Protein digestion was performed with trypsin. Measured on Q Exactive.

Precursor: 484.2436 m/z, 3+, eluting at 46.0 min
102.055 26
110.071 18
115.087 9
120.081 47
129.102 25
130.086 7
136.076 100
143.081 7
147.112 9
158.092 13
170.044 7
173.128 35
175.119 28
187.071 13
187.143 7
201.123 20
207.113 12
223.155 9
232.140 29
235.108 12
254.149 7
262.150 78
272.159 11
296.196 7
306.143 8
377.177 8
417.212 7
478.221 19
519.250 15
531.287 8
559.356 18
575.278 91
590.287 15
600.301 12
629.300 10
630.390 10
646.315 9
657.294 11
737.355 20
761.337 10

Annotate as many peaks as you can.
- y1 +R, 175.119
- y2 +S, 262.150
- y3 +D, 377.177
- y4 +T, 478.221
- y5 +P, 575.278
- y7 +GE, 761.337
- b2 +IS, 201.123
- y1-NH3, 158.092
- b3-H2O, 296.196
- a2, 173.128
- internal-AA-CO, 115.087
- internal-AA, 143.081
- internal-GE, 187.071
- internal-AY-CO, 207.113
- internal-AY, 235.108
- internal-SLA-H2O, 254.149
- internal-SLA, 272.159
- internal-AYA, 306.143
- E immonium, 102.055
- Y immonium, 136.076

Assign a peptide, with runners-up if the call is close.
ISLAYAAGEPTDSR
Chance of being right: 99%

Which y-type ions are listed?
y1, y2, y3, y4, y5 and y7.

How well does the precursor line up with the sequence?
Theoretical m/z = 484.2439, thus error = -0.7 ppm.